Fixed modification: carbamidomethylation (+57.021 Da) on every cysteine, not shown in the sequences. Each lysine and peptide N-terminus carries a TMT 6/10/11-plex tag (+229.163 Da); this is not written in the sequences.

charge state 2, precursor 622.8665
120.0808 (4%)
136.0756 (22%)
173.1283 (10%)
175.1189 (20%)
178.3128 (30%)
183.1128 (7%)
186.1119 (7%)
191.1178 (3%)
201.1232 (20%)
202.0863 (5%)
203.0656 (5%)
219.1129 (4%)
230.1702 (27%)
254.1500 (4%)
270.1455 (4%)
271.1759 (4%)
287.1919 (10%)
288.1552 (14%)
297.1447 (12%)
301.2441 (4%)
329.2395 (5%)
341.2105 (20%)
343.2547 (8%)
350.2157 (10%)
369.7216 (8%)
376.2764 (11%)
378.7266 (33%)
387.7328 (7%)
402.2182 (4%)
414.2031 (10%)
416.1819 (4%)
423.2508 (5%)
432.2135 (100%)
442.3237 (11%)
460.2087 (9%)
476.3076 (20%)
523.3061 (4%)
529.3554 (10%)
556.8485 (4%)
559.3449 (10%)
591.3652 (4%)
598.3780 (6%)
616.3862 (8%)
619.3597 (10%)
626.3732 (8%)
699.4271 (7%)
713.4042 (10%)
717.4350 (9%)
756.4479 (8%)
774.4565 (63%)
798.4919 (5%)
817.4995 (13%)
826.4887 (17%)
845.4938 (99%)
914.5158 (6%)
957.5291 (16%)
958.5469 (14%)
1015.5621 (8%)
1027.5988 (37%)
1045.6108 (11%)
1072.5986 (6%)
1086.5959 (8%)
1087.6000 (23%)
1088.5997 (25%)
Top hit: GPLESLMIR
Estimated confidence: 90%
Close rivals: none close
Modified residues: only the fixed ones; Chemical formula: C52[13C]4H98N13[15N]O15S; Error: +1.9 ppm; Intensity explained: 16%; Precursor neutral mass: 1243.718 Da; Order not fixed by the main ion series: P2-E4
Identified fragments: 175.1189 (y_1); 230.1702 (cleaved tag); 271.1759 (y_2-17); 287.1919 (b_1); 402.2182 (y_3-17); 598.3780 (a_4); 619.3597 (y_5); 626.3732 (b_4); 713.4042 (b_5); 798.4919 (a_6); 826.4887 (b_6); 957.5291 (b_7); 958.5469 (y_8)

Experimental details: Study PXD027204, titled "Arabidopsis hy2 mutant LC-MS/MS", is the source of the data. This one is from Arabidopsis thaliana. Sample details: strain: Col-4; material: seedlings; genotype: wild type; medium: half-strength Murashige and Skoog, 1% sucrose, agar; fraction: 5. The digesting enzyme was trypsin. The mass spectrometer used was Orbitrap Fusion Lumos, with HCD as the fragmentation method.